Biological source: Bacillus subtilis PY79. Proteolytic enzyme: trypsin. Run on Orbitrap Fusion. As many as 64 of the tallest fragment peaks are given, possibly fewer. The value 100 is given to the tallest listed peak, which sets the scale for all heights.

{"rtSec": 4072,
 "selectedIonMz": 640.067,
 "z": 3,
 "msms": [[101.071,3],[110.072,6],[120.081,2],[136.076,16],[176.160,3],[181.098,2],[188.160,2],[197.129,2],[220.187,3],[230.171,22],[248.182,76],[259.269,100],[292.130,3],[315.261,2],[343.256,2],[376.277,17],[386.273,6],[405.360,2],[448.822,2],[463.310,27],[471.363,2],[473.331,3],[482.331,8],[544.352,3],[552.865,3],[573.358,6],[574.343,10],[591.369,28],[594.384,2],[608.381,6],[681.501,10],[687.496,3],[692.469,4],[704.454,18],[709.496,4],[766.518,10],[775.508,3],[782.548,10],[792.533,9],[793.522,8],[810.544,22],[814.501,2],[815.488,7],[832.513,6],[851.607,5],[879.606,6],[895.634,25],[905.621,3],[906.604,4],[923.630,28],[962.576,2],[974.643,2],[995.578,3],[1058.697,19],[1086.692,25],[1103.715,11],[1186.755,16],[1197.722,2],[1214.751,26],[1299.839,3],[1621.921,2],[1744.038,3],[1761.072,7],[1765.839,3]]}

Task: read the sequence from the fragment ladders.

Precursor (3+) at m/z 640.067: neutral mass 1917.179 Da.

The y-ion series, read from the C-terminus, with a start of 19.018 (water plus a proton):
y1 376.277: +357.259 = K(+229.16)
y2 463.310: +87.033 = S
y3 591.369: +128.059 = Q
y4 704.454: +113.085 = L/I
y5 832.513: +128.059 = Q
y6 995.578: +163.065 = Y
Delta (MH+ - last y): 922.61 = a gap that this step does not resolve

The b series is read from the N-terminus and starts from a proton (1.007):
b1 386.273: +385.266 = R with the terminal +229.16
b? 709.496: +323.223 = a gap that this step does not resolve
b? 810.544: +101.048 = T
b? 923.630: +113.086 = L/I
b? 1086.692: +163.062 = Y
b? 1214.751: +128.059 = Q

Reading, N- to C-terminus: [TMT6plex]-R(323.223 Da)TLYQLQSK[TMT6plex] (unresolved stretches are given as masses). L stands for leucine or isoleucine, which have the same mass.

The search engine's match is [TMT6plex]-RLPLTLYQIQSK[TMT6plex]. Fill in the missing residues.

Gap 323.223 -> LPL (323.221)
The peptide's calculated mass is 1917.182 Da.

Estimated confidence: near certain, 99%
Peak labels: 101.071 [immonium Q], 136.076 [immonium Y], 230.171 [tag ion], 292.130 [internal YQ], 376.277 [y1], 386.273 [b1], 463.310 [y2], 471.363 [a2], 482.331 [b2-NH3], 573.358 [y3-H2O], 574.343 [y3-NH3], 591.369 [y3], 681.501 [a4], 692.469 [b4-NH3], 704.454 [y4], 709.496 [b4], 782.548 [a5], 792.533 [b5-H2O], 793.522 [b5-NH3], 810.544 [b5], 814.501 [y5-H2O], 815.488 [y5-NH3], 832.513 [y5], 895.634 [a6], 905.621 [b6-H2O], 906.604 [b6-NH3], 923.630 [b6], 995.578 [y6], 1058.697 [a7], 1086.692 [b7], 1186.755 [a8], 1197.722 [b8-NH3], 1214.751 [b8]